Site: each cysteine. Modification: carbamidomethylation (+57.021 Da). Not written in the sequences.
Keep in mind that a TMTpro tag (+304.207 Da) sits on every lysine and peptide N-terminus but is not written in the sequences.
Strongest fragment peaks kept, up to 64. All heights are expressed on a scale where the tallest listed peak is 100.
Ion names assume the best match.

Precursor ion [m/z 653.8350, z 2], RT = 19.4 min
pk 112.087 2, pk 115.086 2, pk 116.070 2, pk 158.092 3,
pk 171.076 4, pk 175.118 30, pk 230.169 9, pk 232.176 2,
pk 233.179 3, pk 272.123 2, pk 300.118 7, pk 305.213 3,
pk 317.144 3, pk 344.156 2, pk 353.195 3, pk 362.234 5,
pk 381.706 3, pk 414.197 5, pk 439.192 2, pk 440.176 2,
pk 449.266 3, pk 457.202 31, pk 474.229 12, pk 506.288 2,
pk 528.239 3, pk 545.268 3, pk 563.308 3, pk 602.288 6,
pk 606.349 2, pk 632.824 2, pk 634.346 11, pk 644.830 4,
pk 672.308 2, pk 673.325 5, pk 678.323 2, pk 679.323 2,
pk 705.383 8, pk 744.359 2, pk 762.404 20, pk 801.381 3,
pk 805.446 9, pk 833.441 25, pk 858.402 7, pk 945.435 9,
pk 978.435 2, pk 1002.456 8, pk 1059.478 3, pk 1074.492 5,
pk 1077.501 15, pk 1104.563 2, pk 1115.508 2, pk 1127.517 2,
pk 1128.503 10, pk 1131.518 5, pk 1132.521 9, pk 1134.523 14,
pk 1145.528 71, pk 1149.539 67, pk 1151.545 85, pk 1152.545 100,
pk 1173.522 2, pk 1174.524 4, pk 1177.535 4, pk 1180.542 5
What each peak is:
175.118 → y1
474.229 → y4
545.268 → y5
602.288 → y6
673.325 → y7
744.359 → y8
801.381 → y9
858.402 → y10
945.435 → y11
362.234 → b1
449.266 → b2
506.288 → b3
563.308 → b4
634.346 → b5
705.383 → b6
762.404 → b7
833.441 → b8
158.092 → y1-NH3
344.156 → y3-NH3
457.202 → y4-NH3
528.239 → y5-NH3
606.349 → a5
805.446 → a8
644.830 → parent-H2O++
300.118 → internal P(+15.99)GE
112.087 → imm(R-NH3)
305.213 → intact tag
Possible identities:
1. GSGGAAGAP(+15.99)GER (likely)

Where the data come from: Organism of origin: Homo sapiens. Proteins were proteolysed with trypsin. The peptide ions were fragmented by HCD; the mass spectrometer was Orbitrap Exploris 480.